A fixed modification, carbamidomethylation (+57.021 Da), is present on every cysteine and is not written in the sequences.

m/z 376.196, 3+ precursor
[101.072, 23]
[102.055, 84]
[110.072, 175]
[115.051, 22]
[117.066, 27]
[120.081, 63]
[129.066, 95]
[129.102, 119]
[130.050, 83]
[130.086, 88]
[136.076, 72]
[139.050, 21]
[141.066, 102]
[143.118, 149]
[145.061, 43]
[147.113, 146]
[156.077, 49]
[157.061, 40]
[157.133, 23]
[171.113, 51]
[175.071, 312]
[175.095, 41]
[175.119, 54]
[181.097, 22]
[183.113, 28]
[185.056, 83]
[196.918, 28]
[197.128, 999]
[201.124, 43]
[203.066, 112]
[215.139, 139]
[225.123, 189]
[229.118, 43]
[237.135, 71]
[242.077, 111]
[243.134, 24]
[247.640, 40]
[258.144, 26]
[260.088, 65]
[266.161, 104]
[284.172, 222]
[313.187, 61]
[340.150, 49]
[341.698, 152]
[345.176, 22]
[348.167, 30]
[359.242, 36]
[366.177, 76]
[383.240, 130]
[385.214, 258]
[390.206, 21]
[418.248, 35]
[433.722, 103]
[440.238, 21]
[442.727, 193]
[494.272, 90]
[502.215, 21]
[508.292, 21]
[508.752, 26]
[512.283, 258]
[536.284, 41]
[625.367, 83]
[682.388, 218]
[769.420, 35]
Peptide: ELDSGLEVHK (0.99)
Molecular formula: C48H79N13O18
Cleavages seen: 8 of 9
Taxon: Homo sapiens
Neutral mass: 1125.566 Da
Fragment annotation: 102.055 (a1) | 110.072 (H immonium) | 117.066 (int SG-28) | 129.102 (y1-18) | 130.086 (y1-17) | 143.118 (int GL-28) | 145.061 (int SG) | 147.113 (y1) | 171.113 (int GL) | 175.071 (int DS-28) | 185.056 (int DS-18) | 201.124 (int LD-28) | 203.066 (int DS) | 215.139 (a2) | 225.123 (b2-18) | 229.118 (int LD) | 237.135 (int VH) | 242.077 (int DSG-18) | 243.134 (b2) | 247.640 (y4-18^2) | 258.144 (int SGL) | 260.088 (int DSG) | 266.161 (y2-18) | 284.172 (y2) | 313.187 (y5^2) | 340.150 (b3-18) | 341.698 (y6^2) | 348.167 (int EVH-18) | 366.177 (int EVH) | 383.240 (y3) | 385.214 (y7^2) | 433.722 (y8-18^2) | 442.727 (y8^2) | 494.272 (y4-18) | 502.215 (b5) | 512.283 (y4) | 625.367 (y5) | 682.388 (y6) | 769.420 (y7)

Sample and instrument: Sample source (organism): Homo sapiens. Recorded for this sample: strain: HEK293T; medium: DMEM with 10% fetal calf serum and 2 mM glutamine; method: Q Exactive, HCD, label-free. Proteolysis: trypsin. Which fragmentation method? HCD.